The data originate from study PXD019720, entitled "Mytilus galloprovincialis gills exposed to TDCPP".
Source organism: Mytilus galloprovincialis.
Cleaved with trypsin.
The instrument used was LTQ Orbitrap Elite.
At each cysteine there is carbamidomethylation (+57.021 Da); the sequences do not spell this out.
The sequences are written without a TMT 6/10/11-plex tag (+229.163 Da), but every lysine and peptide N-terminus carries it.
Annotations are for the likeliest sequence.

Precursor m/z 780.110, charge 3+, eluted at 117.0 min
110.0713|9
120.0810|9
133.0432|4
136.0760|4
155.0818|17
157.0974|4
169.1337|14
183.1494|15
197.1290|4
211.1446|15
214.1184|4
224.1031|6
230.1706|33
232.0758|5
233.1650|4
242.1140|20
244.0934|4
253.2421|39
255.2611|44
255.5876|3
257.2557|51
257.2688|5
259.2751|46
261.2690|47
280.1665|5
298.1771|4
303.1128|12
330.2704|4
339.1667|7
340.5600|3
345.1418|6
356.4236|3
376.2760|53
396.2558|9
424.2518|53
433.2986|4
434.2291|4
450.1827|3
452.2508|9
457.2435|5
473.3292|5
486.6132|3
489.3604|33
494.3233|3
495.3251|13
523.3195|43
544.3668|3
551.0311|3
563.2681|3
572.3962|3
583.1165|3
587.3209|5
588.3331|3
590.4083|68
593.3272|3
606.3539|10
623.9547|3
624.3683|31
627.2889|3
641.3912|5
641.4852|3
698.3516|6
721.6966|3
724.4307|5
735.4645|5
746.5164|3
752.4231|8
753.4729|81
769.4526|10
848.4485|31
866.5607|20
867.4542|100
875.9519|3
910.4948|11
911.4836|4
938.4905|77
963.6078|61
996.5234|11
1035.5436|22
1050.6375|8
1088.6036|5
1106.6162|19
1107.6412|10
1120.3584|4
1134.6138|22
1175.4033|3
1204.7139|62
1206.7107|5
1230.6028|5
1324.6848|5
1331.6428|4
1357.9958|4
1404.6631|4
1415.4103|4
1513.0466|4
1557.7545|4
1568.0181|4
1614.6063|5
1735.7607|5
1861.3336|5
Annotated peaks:
- y1, 376.2760
- y2, 489.3604
- y3, 590.4083
- y4, 753.4729
- y5, 866.5607
- y6, 963.6078
- y7, 1050.6375
- y9, 1204.7139
- b2, 424.2518
- b3, 523.3195
- b4, 624.3683
- b5, 752.4231
- b6, 867.4542
- b6²⁺, 434.2291
- b7, 938.4905
- b8, 1035.5436
- b9, 1134.6138
- y3-H2O, 572.3962
- y4-H2O, 735.4645
- b4-H2O, 606.3539
- a2, 396.2558
- a3, 495.3251
- a5, 724.4307
- a7, 910.4948
- a9, 1106.6162
- int. PG, 155.0818
- int. PV-CO, 169.1337
- int. PL-CO, 183.1494
- int. PV, 197.1290
- int. PL, 211.1446
- int. PGS-H2O, 224.1031
- int. PGS, 242.1140
- int. QD, 244.0934
- int. SPL-H2O, 280.1665
- int. SPL, 298.1771
- int. PGSP, 339.1667
- int. TQD, 345.1418
- int. PGSPL, 452.2508
- imm(H), 110.0713
- imm(Y), 136.0760
- whole tag, 230.1706
Ranking:
* GHVTQDAPVPGSPLYTIK: firm, 99%
Mods: only the fixed ones
Chemical formula: C101[13C]8H174N24[15N]2O30
Calculated monoisotopic mass: 2337.3098 Da
Bond coverage: 15 of 17
From protein: 116 kDa U5 small nuclear ribonucleoprotein component (MGAL_10B004297, A0A8B6CI49)
Position in protein: 860-877
Protein's organism: Mytilus galloprovincialis
Measured neutral mass: 2337.308 Da